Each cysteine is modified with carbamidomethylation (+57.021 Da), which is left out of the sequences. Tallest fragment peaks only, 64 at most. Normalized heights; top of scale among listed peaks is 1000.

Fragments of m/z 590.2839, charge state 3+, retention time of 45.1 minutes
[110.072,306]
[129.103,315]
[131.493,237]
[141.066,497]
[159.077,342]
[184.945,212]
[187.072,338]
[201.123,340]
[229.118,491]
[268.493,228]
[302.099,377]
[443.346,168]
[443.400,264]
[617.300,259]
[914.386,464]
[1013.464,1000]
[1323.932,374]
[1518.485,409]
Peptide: ADDLDLIVCHQANER
Confidence in the match: 90%
Lower-ranked matches: n/a
Modifications: only the fixed ones
Molecular formula: C72H117N23O27S
Calculated monoisotopic mass: 1767.8210 Da
Matched intensity: 59%
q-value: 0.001
Residues whose order the peaks leave open: A1-D2, L4-I7, C9-H10, Q11-R15
Fragment annotation:
110.072,H immonium
159.077,a2
187.072,b2
201.123,internal DL-CO
229.118,internal DL
302.099,b3
617.300,y5
914.386,y7
1013.464,y8

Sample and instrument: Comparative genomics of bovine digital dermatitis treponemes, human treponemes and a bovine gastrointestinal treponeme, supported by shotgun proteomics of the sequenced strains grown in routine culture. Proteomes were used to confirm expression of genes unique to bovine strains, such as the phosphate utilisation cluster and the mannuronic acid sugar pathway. The sample: material: cell pellet. Protein cleavage by trypsin. These spectra were measured on Q Exactive.